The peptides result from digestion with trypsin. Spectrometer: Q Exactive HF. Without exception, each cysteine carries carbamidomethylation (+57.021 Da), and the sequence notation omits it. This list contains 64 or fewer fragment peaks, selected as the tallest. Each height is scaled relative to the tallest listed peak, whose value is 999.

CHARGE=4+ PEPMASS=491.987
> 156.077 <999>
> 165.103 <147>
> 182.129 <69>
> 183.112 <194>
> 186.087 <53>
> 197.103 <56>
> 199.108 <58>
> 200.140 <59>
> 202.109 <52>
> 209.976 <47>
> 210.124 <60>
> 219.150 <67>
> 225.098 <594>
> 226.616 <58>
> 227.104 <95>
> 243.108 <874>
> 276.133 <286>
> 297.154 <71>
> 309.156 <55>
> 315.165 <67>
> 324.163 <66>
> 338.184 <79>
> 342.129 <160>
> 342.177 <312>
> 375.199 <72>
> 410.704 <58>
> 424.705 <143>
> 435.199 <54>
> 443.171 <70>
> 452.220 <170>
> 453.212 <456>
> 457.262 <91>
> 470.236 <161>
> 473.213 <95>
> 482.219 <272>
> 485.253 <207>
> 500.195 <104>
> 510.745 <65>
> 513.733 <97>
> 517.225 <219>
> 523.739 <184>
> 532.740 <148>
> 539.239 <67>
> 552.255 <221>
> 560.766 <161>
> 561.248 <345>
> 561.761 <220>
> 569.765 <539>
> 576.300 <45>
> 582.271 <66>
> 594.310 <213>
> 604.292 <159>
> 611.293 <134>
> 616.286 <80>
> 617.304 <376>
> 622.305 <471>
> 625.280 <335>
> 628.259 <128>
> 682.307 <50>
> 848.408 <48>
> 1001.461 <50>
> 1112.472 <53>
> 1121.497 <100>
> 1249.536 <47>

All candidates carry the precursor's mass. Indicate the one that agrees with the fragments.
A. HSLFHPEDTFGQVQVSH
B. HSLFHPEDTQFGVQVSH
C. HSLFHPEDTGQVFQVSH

C, i.e. HSLFHPEDTGQVFQVSH.

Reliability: high, 99%
Peak annotations: 156.077 (y1); 186.087 (internal GQ); 197.103 (a2); 225.098 (b2); 226.616 (y4-H2O++); 227.104 (y4-NH3++); 243.108 (y2); 276.133 (internal FQ); 297.154 (internal QVS-H2O); 309.156 (y5++); 315.165 (internal QVS); 324.163 (y3-H2O); 338.184 (b3); 342.129 (internal PED); 342.177 (y3); 375.199 (internal QVF); 424.705 (b7++); 452.220 (y4-H2O); 453.212 (y4-NH3); 470.236 (y4); 473.213 (b8-H2O++); 482.219 (b8++); 485.253 (b4); 500.195 (internal PEDTG); 523.739 (b9-H2O++); 532.740 (b9++); 552.255 (b10-H2O++); 561.248 (b10++); 594.310 (a5); 604.292 (b5-H2O); 616.286 (b11-H2O++); 617.304 (y5); 622.305 (b5); 625.280 (b11++); 628.259 (internal PEDTGQ); 848.408 (b7); 1121.497 (b10); 1249.536 (b11)